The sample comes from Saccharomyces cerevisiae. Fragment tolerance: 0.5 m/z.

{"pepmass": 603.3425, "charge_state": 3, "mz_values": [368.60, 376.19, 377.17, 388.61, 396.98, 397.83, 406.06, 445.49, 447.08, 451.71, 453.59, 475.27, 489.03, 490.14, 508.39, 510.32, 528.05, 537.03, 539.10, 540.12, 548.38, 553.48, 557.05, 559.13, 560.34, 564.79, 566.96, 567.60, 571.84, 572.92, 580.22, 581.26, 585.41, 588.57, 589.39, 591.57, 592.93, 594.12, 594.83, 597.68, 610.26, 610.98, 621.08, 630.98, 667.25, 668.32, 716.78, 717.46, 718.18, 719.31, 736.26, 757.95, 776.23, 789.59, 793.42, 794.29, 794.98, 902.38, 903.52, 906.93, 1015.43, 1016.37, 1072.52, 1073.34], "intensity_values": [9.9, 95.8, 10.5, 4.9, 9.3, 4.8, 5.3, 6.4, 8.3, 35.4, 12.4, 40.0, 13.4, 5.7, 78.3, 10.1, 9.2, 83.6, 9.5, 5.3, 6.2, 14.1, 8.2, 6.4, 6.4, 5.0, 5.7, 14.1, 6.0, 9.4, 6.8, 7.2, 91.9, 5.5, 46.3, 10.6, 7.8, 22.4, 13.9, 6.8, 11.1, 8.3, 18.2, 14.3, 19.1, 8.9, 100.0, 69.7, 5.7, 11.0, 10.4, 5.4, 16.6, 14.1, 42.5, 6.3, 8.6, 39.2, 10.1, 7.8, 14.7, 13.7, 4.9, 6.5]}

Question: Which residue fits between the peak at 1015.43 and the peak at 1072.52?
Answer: gap=57.09; residue=glycine (G); residue mass=57.02

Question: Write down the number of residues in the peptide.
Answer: Length: 12 residues.

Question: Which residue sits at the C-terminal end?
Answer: Lysine, symbol K.

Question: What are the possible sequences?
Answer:
1. [+229.1629]-LNDGC[+57.0215]IIGFNVK[+229.1629] | very high, 99%

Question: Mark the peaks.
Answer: 376.19 y1, 377.17 y1 M+1, 451.71 b6^2, 453.59 y6^2, 475.27 y2, 508.39 b7^2, 510.32 y7^2, 537.03 b8^2, 589.39 y3, 667.25 b10^2 or y10-H2O^2, 716.78 b11^2, 719.31 y4-NH3, 736.26 y4, 793.42 y5, 794.29 y5 M+1, 902.38 b6, 903.52 b6 M+1, 1015.43 b7, 1072.52 b8

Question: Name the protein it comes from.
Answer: Translation initiation factor eIF2B subunit epsilon (GCD6, P32501), residues 408 to 419.